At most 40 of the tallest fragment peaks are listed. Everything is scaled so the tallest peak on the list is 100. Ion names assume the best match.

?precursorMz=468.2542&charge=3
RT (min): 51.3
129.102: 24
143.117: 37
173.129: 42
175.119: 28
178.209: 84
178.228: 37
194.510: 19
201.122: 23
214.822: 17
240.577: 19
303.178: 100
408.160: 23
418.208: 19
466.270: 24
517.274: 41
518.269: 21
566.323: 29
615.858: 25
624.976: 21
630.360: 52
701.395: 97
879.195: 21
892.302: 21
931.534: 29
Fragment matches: {"175.119": "y1", "303.178": "y2", "418.208": "y3", "517.274": "y4", "630.360": "y5", "701.395": "y6", "201.122": "b2", "173.129": "a2"}
Peptide: ISAMGK[+114.0429]ALVDQR (confidence 99%)
Modifications: a diglycine remnant of ubiquitin on K6
Elemental formula: C58H103N19O19S
Matched intensity: 47%
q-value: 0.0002
Protein match: Trafficking protein particle complex subunit 2-like protein (TRAPPC2L, Q9UL33)
Residues the ladder does not order: I1-S2, A3-K6

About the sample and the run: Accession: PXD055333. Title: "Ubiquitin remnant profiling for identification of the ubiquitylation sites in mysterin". The sample is from Homo sapiens. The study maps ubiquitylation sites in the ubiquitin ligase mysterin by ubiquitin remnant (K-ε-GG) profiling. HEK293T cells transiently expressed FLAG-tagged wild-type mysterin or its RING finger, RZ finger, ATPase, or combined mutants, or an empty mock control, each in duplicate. Recorded for this sample: strain: HEK293T; material: cells; extract: K-ε-GG ubiquitin remnant peptide enrichment. For digestion, trypsin was used. Recorded with HCD fragmentation (instrument: Orbitrap Fusion Lumos).